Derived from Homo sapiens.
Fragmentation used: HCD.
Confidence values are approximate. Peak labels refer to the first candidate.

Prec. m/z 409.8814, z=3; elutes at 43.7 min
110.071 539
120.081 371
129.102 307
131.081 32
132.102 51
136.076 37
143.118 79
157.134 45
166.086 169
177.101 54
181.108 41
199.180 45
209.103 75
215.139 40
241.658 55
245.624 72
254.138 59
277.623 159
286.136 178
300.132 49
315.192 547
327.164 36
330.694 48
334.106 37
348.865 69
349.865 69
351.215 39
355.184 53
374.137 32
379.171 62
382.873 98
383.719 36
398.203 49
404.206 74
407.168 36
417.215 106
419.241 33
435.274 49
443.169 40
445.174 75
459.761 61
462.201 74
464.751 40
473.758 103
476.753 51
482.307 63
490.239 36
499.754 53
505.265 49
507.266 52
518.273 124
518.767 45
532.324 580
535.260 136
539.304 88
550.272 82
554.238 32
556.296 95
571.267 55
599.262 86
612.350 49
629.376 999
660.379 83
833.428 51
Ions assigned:
166.086  y1
435.274  y3
532.324  y4
629.376  y5
315.192  y5^2
383.719  y6^2
419.241  y7^2
476.753  y8^2
550.272  y9^2
462.201  b4
599.262  b5
300.132  b5^2
612.350  y5-17
518.273  y9-64^2
327.164  b3-64
374.137  b3-17
398.203  b4-64
445.174  b4-17
535.260  b5-64
571.267  a5
404.206  p-17^3
181.108  internal AH-28
209.103  internal AH
334.106  internal M(ox)DA
351.215  internal PPR
110.071  Imm-H
120.081  Imm-F
Assignment: KM(ox)DAHPPRLF
Confidence in the match: high
Modified residues: oxidation on M2 | Elemental formula: C55H86N16O14S | Theoretical neutral mass: 1226.6230 Da | Share of listed intensity explained: 63% | Protein match: Gelsolin (GSN, P06396) | Residues: 661-670 | Order not shown by the fragments: R8-L9